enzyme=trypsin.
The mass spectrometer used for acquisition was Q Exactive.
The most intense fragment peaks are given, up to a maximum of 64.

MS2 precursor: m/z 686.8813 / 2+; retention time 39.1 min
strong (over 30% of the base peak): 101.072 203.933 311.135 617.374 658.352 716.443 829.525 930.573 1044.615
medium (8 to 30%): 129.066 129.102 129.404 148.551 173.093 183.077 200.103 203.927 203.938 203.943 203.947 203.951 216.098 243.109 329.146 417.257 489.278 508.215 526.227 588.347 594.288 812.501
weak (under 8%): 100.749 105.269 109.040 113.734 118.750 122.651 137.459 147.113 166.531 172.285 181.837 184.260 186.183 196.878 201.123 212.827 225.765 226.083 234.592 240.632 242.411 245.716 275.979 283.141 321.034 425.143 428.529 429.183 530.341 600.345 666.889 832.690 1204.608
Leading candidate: EAQNTLVSINRK
Certainty: firm
Calculated mass: 1371.7470 Da | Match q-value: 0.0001 | Observed mass: 1371.748 Da
Ions assigned: 716.443 y6, 617.374 y5, 101.072 Q immonium, 829.525 y7, 1044.615 y9, 311.135 b3-H2O, 930.573 y8, 129.102 y1-H2O, 216.098 int. NT, 526.227 b5-H2O, 183.077 b2-H2O, 173.093 a2, 329.146 b3, 243.109 int. QN, 200.103 int. AQ, 812.501 y7-NH3, 417.257 y3, 147.113 y1, 600.345 y5-NH3, 530.341 y4, 201.123 int. SI